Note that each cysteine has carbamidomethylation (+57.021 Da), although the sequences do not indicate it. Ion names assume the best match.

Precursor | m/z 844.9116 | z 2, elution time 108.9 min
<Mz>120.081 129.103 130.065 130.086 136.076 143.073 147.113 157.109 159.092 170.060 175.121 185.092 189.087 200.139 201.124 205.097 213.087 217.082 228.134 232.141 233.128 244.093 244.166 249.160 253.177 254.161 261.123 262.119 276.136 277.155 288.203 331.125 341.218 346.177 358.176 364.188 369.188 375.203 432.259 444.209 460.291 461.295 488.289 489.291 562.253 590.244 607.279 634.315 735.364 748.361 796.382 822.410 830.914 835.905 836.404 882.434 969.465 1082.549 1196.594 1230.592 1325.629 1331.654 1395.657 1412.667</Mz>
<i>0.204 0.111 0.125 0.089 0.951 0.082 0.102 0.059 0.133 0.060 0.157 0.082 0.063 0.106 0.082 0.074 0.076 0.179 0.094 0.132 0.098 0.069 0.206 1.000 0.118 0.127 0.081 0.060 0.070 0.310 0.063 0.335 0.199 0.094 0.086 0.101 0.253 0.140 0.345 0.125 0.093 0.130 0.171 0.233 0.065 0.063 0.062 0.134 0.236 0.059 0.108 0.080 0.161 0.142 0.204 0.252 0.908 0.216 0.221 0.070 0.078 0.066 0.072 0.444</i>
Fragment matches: 175.121 [y(1) +R]; 232.141 [y(2) +G]; 432.259 [y(4) +SI]; 634.315 [y(6) +SD]; 735.364 [y(7) +T]; 882.434 [y(8) +F]; 969.465 [y(9) +S]; 1082.549 [y(10) +I]; 1196.594 [y(11) +N]; 1325.629 [y(12) +E]; 1412.667 [y(13) +S]; 277.155 [b(2) +YI]; 364.188 [b(3) +S]; 607.279 [b(5) +EN]; 157.109 [y(1)-H2O]; 346.177 [b(3)-H2O]; 590.244 [b(5)-NH3]; 249.160 [a(2)]; 835.905 [precursor-H2O^2+]; 836.404 [precursor-NH3^2+]; 189.087 [int. TS]; 200.139 [int. NI-CO]; 201.124 [int. IS]; 217.082 [int. SE]; 228.134 [int. NI]; 244.093 [int. EN]; 331.125 [int. SEN]; 444.209 [int. ISEN]; 120.081 [immonium F]; 136.076 [immonium Y]
Potential peptides:
1. YISENISFTSDSIGR [99%]
Modifications: none; Precursor mass error: +2.0 ppm; Explained intensity: 66%; Bond coverage: 11 of 14; Species: Caenorhabditis elegans; Precursor neutral mass: 1687.809 Da; Residues whose order the peaks leave open: Y1-I2, S10-D11, S12-I13

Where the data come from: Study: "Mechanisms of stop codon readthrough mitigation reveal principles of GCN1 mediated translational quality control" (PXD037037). The study covers Caenorhabditis elegans and Homo sapiens. For digestion, trypsin was used. Instrument and fragmentation method: Q Exactive HF, HCD.